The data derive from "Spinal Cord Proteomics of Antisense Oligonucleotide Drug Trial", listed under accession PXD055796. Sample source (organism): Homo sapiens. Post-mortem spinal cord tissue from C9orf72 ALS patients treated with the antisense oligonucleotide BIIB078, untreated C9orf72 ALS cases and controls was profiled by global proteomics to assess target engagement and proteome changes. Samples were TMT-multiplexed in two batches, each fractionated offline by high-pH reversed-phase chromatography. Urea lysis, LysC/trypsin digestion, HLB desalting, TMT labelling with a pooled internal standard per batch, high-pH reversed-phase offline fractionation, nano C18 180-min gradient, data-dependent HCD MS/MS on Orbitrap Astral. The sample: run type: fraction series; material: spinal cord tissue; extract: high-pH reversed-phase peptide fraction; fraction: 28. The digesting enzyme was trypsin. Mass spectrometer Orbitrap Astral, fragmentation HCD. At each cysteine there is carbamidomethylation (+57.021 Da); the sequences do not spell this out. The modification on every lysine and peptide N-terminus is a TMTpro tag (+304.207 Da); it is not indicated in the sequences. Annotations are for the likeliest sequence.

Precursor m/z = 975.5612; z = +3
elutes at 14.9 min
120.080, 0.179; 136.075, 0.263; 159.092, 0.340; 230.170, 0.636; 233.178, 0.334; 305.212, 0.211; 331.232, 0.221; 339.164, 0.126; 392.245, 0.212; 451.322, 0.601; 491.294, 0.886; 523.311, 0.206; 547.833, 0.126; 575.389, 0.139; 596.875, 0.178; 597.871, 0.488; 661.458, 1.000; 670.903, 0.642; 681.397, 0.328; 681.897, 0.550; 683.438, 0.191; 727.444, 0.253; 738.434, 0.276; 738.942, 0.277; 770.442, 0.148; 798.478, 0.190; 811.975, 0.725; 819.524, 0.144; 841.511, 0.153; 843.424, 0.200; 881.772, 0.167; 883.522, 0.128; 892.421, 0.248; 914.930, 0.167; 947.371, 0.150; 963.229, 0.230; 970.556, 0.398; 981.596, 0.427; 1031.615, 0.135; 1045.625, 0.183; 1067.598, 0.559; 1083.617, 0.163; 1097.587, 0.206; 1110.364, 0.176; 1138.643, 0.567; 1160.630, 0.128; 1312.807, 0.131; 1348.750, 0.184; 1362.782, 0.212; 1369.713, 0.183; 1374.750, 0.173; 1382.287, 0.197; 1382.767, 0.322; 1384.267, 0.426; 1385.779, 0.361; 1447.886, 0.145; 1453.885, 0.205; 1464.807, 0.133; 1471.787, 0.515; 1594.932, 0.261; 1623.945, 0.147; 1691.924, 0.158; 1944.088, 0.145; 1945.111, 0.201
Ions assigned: y3+ = 661.458, b3++ = 491.294, b6++ = 670.903, y1+ = 451.322, y8+ = 1138.643, y7+ = 1067.598, y10+ = 1471.787, b3+ = 981.596, y6+ = 970.556, immonium W = 159.092, b7++ = 727.444, y3++ = 331.232, intact tag = 305.212, b7+ = 1453.885, immonium F = 120.080, y14+ = 1944.088, y5+ = 819.524, b4++ = 547.833
Hits:
1) KEDLVFIFWAPESAPLK with a sodium ion in place of a proton (+21.982 Da); the site is not settled: 0.90
Observed mass: 2923.662 Da